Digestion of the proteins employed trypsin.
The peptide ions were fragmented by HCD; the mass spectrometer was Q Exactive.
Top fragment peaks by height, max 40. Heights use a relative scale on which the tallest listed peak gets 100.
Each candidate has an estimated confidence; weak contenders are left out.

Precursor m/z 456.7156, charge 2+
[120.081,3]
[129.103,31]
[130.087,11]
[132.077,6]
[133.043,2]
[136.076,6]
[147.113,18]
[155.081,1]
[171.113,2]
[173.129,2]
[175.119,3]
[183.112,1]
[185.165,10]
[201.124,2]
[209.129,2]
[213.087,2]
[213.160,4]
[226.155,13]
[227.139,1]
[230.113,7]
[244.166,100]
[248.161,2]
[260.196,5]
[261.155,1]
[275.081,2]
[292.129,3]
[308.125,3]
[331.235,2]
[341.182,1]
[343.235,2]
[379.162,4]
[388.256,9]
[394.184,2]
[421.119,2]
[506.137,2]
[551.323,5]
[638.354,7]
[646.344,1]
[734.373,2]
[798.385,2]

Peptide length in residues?
8 amino acid residues.

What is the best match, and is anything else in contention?
NC(cam)SYGAIK (confidence 0.99)

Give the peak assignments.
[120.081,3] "unknown"
[129.103,31] "y1-H2O"
[130.087,11] "y1-NH3"
[132.077,6] "unknown"
[133.043,2] "imm C(cam)"
[136.076,6] "imm Y"
[147.113,18] "y1"
[155.081,1] "unknown"
[171.113,2] "unknown"
[173.129,2] "unknown"
[175.119,3] "unknown"
[183.112,1] "unknown"
[185.165,10] "unknown"
[201.124,2] "unknown"
[209.129,2] "unknown"
[213.087,2] "unknown"
[213.160,4] "unknown"
[226.155,13] "unknown"
[227.139,1] "unknown"
[230.113,7] "unknown"
[244.166,100] "unknown"
[248.161,2] "unknown"
[260.196,5] "y2"
[261.155,1] "unknown"
[275.081,2] "b2"
[292.129,3] "internal-YGA"
[308.125,3] "internal-SYG"
[331.235,2] "y3"
[341.182,1] "unknown"
[343.235,2] "unknown"
[379.162,4] "internal-SYGA"
[388.256,9] "y4"
[394.184,2] "unknown"
[421.119,2] "unknown"
[506.137,2] "unknown"
[551.323,5] "y5"
[638.354,7] "y6"
[646.344,1] "unknown"
[734.373,2] "unknown"
[798.385,2] "y7"